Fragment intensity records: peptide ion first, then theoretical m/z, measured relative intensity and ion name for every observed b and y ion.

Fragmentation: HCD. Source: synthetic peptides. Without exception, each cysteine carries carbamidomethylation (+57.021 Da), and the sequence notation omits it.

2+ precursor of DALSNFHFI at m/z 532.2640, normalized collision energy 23
132.102 4 y1
187.071 42 b2
279.170 3 y2
300.155 23 b3
387.187 7 b4
416.229 8 y3
439.232 37 y7++
474.751 2 y8++
501.230 1 b5
563.298 9 y4
677.341 20 y5
764.373 100 y6
785.358 2 b7
877.457 37 y7
932.426 1 b8

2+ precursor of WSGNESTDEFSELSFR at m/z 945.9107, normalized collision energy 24
175.119 15 y1
274.119 17 b2
322.187 24 y2
331.140 4 b3
409.219 65 y3
445.183 15 b4
522.303 36 y4
574.226 37 b5
651.346 19 y5
661.258 3 b6
738.378 65 y6
762.305 3 b7
780.844 3 y13++
809.355 34 y14++
852.871 20 y15++
877.332 10 b8
885.446 60 y7
1006.375 5 b9
1014.489 37 y8
1129.516 52 y9
1153.443 5 b10
1230.564 61 y10
1317.596 100 y11
1369.518 3 b12
1446.638 24 y12
1482.602 9 b13
1560.681 12 y13
1617.703 30 y14
1704.735 13 y15

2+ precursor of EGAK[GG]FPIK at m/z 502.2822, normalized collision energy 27
147.113 64 y1
187.071 8 b2
260.197 12 y2
357.250 98 y3
373.732 15 y5++
409.250 16 y6++
437.761 16 y7++
500.246 7 b4
504.318 100 y4
647.315 8 b5
744.367 4 b6
746.456 23 y5
817.493 11 y6
857.452 7 b7
874.515 8 y7

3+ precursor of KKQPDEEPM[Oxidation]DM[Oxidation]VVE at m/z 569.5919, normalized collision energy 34
129.102 39 b2++
148.060 100 y1
247.129 33 y2
257.197 5 b2
299.171 2 b5++
385.256 12 b3
428.214 8 b7++
476.740 6 b8++
550.258 9 b9++
597.336 4 b5
607.772 81 b10++
681.289 56 b11++
726.378 3 b6
730.823 23 b12++
780.358 3 b13++
855.421 9 b7
1214.536 2 b10

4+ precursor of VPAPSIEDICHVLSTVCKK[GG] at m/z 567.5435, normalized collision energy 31
197.128 51 b2
261.156 23 y1
268.166 39 b3
324.679 6 y4++
365.218 6 b4
389.251 17 y2
452.250 25 b5
549.281 100 y3
565.334 22 b6
593.324 8 y9++
610.292 55 b11++
659.827 71 b12++
667.336 66 y16+++
673.339 18 y10++
691.015 11 y17+++
694.377 20 b7
716.369 45 b13++
729.881 9 y11++
749.397 13 y5
759.885 24 b14++
787.395 28 y12++
809.404 18 b8
810.409 14 b15++
836.429 28 y6
851.916 26 y13++
908.458 13 y14++
949.514 16 y7
951.974 16 y15++
1000.501 12 y16++

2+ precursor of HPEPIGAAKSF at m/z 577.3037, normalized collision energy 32
166.086 45 y1
235.119 71 b2
253.118 38 y2
364.162 25 b3
381.213 24 y3
395.727 18 y8++
452.250 13 y4
494.764 20 b10++
508.774 14 y10++
574.298 10 b5
580.309 17 y6
631.320 14 b6
702.357 36 b7
773.394 100 b8
790.446 64 y8
901.489 19 b9
919.488 7 y9
1016.541 32 y10

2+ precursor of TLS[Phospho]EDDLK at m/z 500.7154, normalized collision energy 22
147.113 7 y1
215.139 43 b2
260.197 30 y2
375.224 2 y3
382.137 2 b3
450.192 12 y7++
490.251 5 y4
619.293 9 y5
741.234 12 b6
786.292 100 y6
899.376 4 y7

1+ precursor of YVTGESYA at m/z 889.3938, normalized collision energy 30
253.118 51 y2
263.139 100 b2
340.150 33 y3
364.187 49 b3
421.208 22 b4
550.251 37 b5
627.262 26 y6
637.283 29 b6

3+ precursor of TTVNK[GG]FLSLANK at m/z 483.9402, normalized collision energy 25
147.113 5 y1
203.103 21 b2
261.156 11 y2
266.658 3 y5++
302.171 2 b3
323.200 4 y6++
329.680 3 b5++
332.193 20 y3
403.214 4 b6++
416.214 4 b4
445.277 18 y4
459.756 4 b7++
517.803 8 y8++
532.309 100 y5
574.825 16 y9++
624.359 32 y10++
645.393 40 y6
658.352 7 b5
674.883 6 y11++
792.461 14 y7
805.420 16 b6
918.504 3 b7
1005.536 1 b8
1034.599 2 y8

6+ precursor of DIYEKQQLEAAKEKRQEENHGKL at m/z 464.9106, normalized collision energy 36
132.102 44 y1
227.642 22 y4++
229.118 67 b2
260.197 56 y2
284.664 22 y5++
317.218 56 y3
325.163 22 b5++
413.558 22 y10+++
454.277 11 y4
499.271 33 y12+++
522.950 33 y13+++
546.629 100 y14+++
589.643 44 y15+++
619.834 22 y10++
627.338 22 y16+++
684.355 33 y11++
748.402 22 y12++
783.921 22 y13++
819.440 22 y14++